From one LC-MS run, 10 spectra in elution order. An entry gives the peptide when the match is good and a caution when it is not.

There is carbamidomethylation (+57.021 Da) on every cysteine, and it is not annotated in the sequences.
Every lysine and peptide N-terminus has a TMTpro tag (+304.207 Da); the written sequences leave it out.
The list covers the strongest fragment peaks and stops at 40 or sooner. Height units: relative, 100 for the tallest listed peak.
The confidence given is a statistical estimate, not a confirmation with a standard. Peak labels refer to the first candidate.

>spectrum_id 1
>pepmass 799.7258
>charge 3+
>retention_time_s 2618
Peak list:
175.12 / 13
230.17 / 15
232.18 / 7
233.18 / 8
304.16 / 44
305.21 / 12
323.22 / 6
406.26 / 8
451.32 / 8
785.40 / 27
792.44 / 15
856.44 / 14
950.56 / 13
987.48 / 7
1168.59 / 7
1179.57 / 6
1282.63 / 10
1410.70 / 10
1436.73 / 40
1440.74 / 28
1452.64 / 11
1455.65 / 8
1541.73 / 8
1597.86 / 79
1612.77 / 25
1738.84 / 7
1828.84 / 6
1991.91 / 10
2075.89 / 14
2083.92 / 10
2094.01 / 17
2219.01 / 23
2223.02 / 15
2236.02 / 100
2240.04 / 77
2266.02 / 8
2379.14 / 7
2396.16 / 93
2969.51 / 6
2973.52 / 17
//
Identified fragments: 175.12 -> y1, 304.16 -> y2, 305.21 -> tag ion, 406.26 -> b1, 785.40 -> b4, 856.44 -> b5, 987.48 -> b6, 1168.59 -> y7, 1282.63 -> y8, 1410.70 -> y9, 1541.73 -> y10, 1612.77 -> y11, 1828.84 -> y13, 1991.91 -> y14, 2094.01 -> b13
Peptide: TYTDAMQNYN[Ammonia-loss]GKDER (prob. 50%) or TYTDAMQN[Ammonia-loss]YNGKDER (prob. 20%) or TYTDAMQ[Ammonia-loss]NYNGKDER (prob. 5%)
The fragments leave the site open.

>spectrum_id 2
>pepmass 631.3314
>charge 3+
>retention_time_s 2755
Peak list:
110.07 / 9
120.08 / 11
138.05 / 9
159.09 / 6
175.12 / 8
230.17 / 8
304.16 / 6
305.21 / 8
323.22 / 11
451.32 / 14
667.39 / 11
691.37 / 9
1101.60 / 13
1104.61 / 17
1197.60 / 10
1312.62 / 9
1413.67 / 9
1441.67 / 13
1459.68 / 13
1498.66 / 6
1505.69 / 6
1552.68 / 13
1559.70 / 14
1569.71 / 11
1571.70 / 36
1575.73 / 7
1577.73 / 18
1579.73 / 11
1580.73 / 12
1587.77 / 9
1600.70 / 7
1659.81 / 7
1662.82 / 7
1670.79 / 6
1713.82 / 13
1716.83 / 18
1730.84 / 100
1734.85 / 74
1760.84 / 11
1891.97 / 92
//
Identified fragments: 120.08 -> imm F, 159.09 -> imm W, 305.21 -> tag ion, 451.32 -> y1, 667.39 -> y3, 691.37 -> b3, 1312.62 -> b9, 1413.67 -> a10, 1441.67 -> b10, 1891.97 -> parent
Peptide: DRN[Deamidated]SWGGFSEK (prob. 40%)

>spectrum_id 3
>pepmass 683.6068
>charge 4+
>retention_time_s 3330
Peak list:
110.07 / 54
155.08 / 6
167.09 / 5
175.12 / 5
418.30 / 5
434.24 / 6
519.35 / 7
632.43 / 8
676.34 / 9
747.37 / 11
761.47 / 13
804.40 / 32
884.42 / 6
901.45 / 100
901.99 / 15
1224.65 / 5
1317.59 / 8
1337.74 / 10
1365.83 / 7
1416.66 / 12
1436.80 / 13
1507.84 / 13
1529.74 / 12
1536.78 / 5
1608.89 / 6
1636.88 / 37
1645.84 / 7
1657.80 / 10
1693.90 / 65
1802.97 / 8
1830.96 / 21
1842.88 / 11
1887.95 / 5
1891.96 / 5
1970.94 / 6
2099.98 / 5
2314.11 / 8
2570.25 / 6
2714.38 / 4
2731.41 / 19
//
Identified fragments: 110.07 -> imm H, 155.08 -> internal PG, 175.12 -> y1, 418.30 -> b1, 434.24 -> y4, 519.35 -> b2, 632.43 -> b3, 676.34 -> y6, 747.37 -> y7, 761.47 -> b4, 804.40 -> y8, 884.42 -> y9-NH3, 901.45 -> y9, 1317.59 -> y13, 1416.66 -> y14, 1529.74 -> y15, 1608.89 -> a12, 1636.88 -> b12, 1657.80 -> y16, 1693.90 -> b13, 1802.97 -> a14, 1830.96 -> b14, 1842.88 -> y18, 1970.94 -> y19, 2099.98 -> y20, 2314.11 -> y22, 2731.41 -> parent
Peptide: LTLEQGQQLVAEGHPGANQASTR, carrying a sodium ion in place of a proton (+21.982 Da) at an undetermined site (prob. 90%)
Protein: Spectrin beta chain, non-erythrocytic 2 (Sptbn2, Q9QWN8)

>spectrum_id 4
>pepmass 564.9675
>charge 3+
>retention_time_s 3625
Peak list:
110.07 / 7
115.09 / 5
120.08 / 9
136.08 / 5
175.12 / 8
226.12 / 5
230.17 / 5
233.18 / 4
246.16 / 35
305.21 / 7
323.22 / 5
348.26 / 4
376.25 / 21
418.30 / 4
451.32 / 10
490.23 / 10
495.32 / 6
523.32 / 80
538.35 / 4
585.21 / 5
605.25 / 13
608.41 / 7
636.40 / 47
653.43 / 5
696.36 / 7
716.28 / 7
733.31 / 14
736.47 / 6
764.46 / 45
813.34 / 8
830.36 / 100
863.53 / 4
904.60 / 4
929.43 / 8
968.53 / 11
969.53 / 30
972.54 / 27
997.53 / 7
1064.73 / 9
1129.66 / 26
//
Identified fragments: 120.08 -> imm F, 175.12 -> y1, 226.12 -> internal PQ, 246.16 -> y2, 305.21 -> tag ion, 348.26 -> a1, 376.25 -> b1, 490.23 -> y4, 495.32 -> a2, 523.32 -> b2, 585.21 -> internal PQDED, 605.25 -> y5, 608.41 -> a3, 636.40 -> b3, 716.28 -> y6-NH3, 733.31 -> y6, 736.47 -> a4, 764.46 -> b4, 813.34 -> y7-NH3, 830.36 -> y7, 863.53 -> b5, 929.43 -> y8
Peptide: AFIQVPQDEDAR (prob. 99%)
Mods: only the fixed ones | Molecular formula: C68[13C]7H118N18[15N]2O24 | Theoretical neutral mass: 1691.8803 Da | Protein: Staphylococcal nuclease domain-containing protein 1 (Snd1, Q66X93)

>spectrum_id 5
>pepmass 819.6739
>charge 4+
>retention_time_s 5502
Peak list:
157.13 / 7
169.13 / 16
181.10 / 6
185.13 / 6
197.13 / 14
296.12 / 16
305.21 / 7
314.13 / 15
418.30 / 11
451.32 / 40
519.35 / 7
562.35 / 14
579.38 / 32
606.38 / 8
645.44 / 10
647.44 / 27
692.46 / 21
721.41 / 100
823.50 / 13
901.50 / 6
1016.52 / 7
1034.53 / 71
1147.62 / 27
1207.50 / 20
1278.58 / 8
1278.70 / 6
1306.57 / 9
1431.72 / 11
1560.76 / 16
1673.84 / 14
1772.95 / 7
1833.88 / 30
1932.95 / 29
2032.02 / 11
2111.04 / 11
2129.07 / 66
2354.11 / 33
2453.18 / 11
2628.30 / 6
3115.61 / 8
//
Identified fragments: 169.13 -> internal PV-CO, 197.13 -> internal PV, 296.12 -> internal DPT-H2O, 305.21 -> tag ion, 314.13 -> internal DPT, 418.30 -> b1, 451.32 -> y1, 519.35 -> b2, 562.35 -> y2-NH3, 579.38 -> y2, 606.38 -> b3, 692.46 -> y3, 721.41 -> b4, 823.50 -> y4, 901.50 -> b6-H2O, 1034.53 -> b7, 1147.62 -> b8, 1431.72 -> y10, 1560.76 -> y11, 1673.84 -> y12, 1833.88 -> y13, 1932.95 -> y14, 2032.02 -> y15, 2111.04 -> y16-H2O, 2129.07 -> y16, 2354.11 -> b19, 2453.18 -> b20
Peptide: LTSDPTDIPVVCLESDNGNVMIQK, carrying a sodium ion in place of a proton (+21.982 Da) at an undetermined site (prob. 90%)

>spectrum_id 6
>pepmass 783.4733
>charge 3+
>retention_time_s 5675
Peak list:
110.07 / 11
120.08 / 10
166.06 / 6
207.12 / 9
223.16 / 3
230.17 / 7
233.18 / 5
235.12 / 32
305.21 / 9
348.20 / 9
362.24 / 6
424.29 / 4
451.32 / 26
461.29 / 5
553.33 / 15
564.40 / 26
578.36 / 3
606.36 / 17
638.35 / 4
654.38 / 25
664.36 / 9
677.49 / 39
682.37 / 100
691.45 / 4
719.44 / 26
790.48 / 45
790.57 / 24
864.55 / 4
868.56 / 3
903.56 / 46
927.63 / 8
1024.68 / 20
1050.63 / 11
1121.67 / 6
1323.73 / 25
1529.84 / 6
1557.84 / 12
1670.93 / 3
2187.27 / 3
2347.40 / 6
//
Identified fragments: 110.07 -> imm H, 120.08 -> imm F, 207.12 -> internal PH-CO, 235.12 -> internal PH, 305.21 -> tag ion, 348.20 -> internal PHI, 362.24 -> b1, 451.32 -> y1, 461.29 -> internal PHII, 564.40 -> y2, 578.36 -> a3, 606.36 -> b3, 677.49 -> y3, 691.45 -> a4, 719.44 -> b4, 790.48 -> b5, 790.57 -> y4, 903.56 -> b6, 927.63 -> y5, 1024.68 -> y6, 1050.63 -> b7, 1121.67 -> b8, 1323.73 -> b10, 1529.84 -> a12, 1557.84 -> b12, 1670.93 -> b13, 2347.40 -> parent
Peptide: GPFIAIFASDPHIIIK via the M+1 peak (prob. 99%)
Mods: only the fixed ones | Molecular formula: C101[13C]14H181N21[15N]4O26 | Theoretical neutral mass: 2346.3961 Da | Protein: Kinase D-interacting substrate of 220 kDa (Kidins220, Q9EQG6)

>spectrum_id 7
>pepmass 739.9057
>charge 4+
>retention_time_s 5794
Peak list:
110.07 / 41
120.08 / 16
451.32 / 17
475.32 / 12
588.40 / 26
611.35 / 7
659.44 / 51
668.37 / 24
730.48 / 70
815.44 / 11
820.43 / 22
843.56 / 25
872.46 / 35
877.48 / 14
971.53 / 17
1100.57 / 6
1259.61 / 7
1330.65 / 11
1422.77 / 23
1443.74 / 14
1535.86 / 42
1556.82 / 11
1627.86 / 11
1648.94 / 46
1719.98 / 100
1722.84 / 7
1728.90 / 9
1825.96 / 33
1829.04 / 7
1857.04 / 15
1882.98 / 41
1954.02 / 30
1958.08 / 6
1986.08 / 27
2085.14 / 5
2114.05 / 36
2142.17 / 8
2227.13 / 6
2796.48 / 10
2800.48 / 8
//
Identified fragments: none made
Peptide: no peptide assigned

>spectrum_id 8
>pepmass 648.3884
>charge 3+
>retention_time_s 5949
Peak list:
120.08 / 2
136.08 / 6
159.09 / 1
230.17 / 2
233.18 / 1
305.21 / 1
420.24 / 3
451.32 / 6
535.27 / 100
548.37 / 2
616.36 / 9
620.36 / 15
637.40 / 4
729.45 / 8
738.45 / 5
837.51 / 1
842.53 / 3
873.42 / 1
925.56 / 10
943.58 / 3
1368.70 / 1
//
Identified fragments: 136.08 -> imm Y, 159.09 -> imm W, 305.21 -> tag ion, 451.32 -> y1, 616.36 -> b3, 637.40 -> y2, 729.45 -> b4, 738.45 -> y3, 837.51 -> y4, 842.53 -> b5, 925.56 -> b6-H2O, 943.58 -> b6
Peptide: PVDILTYVTWK (prob. 99%)
Mods: only the fixed ones | Molecular formula: C81[13C]14H149N15[15N]4O23 | Theoretical neutral mass: 1942.1425 Da | Protein: L-lactate dehydrogenase B chain (Ldhb, P42123)

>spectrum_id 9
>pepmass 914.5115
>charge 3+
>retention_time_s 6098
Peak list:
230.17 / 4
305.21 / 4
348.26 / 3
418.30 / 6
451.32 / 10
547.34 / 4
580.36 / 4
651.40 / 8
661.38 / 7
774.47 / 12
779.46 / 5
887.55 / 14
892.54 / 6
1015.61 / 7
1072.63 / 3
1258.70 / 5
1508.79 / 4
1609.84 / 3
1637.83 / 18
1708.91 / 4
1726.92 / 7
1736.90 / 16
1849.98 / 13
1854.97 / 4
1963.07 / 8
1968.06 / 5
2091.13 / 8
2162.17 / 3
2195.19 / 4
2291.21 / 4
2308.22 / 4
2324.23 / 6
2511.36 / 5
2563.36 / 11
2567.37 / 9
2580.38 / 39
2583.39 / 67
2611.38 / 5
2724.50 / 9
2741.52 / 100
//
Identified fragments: 305.21 -> tag ion, 418.30 -> b1, 451.32 -> y1, 547.34 -> b2, 580.36 -> y2, 651.40 -> y3, 661.38 -> b3, 774.47 -> b4, 779.46 -> y4, 887.55 -> b5, 892.54 -> y5, 1015.61 -> b6, 1072.63 -> b7, 1258.70 -> b9, 1508.79 -> b11, 1609.84 -> a12, 1637.83 -> b12, 1708.91 -> y13-H2O, 1726.92 -> y13, 1736.90 -> b13, 1849.98 -> b14, 1854.97 -> y14, 1963.07 -> b15, 1968.06 -> y15, 2091.13 -> b16, 2162.17 -> b17, 2195.19 -> y17, 2291.21 -> b18, 2324.23 -> y18, 2741.52 -> parent
Peptide: LENLLQGGEVEEVILQAEK, carrying a sodium ion in place of a proton (+21.982 Da) at an undetermined site (prob. 90%)

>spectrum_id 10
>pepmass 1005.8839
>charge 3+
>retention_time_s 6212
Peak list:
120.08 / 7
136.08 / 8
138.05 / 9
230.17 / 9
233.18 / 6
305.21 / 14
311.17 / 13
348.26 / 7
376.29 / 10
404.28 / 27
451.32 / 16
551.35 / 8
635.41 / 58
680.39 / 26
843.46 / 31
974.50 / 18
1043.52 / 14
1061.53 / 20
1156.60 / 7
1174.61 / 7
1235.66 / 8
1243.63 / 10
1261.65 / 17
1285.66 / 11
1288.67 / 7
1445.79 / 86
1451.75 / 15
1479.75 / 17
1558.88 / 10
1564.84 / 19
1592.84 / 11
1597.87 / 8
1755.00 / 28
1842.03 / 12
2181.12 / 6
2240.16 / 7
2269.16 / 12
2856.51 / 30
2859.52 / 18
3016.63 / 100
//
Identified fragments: none made
Peptide: not identified

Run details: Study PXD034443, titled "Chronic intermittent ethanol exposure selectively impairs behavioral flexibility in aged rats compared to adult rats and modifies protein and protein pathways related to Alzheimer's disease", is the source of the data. The sample originates from Rattus norvegicus. The sample: material: hippocampus; time: aged (70 weeks old at start); tmt mix: ethanol gavage and water gavage rats; fraction: 23. Digested with trypsin. Acquisition was done on Q Exactive HF.